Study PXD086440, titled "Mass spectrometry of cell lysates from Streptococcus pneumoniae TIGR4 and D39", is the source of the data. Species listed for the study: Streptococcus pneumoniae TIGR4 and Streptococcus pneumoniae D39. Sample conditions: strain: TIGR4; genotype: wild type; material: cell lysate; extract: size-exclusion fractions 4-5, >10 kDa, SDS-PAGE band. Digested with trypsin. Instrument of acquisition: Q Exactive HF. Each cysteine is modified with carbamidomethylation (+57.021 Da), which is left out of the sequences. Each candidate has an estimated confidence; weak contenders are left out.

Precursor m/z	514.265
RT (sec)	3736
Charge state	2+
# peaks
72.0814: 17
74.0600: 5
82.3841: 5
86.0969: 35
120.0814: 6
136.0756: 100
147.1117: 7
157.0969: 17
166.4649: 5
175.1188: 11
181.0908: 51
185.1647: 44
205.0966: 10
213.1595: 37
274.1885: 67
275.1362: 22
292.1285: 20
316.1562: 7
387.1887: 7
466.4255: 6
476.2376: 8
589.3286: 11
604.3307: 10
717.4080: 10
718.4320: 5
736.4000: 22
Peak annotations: 175.1188 = y1 +R, 274.1885 = y2 +V, 476.2376 = y4 +SD, 589.3286 = y5 +L, 736.4000 = y6 +F, 292.1285 = b2 +YQ, 72.0814 = immonium V, 86.0969 = immonium L/I, 120.0814 = immonium F, 136.0756 = immonium Y
Suggested sequence: YQFLSDVR
Chance of being right: 99%
Mods: none; Protein match: Capsular polysaccharide biosynthesis protein Cps4H (cps4H, A0A0H2UNF4); Position in protein: 175-182; Taxon: Streptococcus pneumoniae; Order taken from the database: Y1-Q2, S5-D6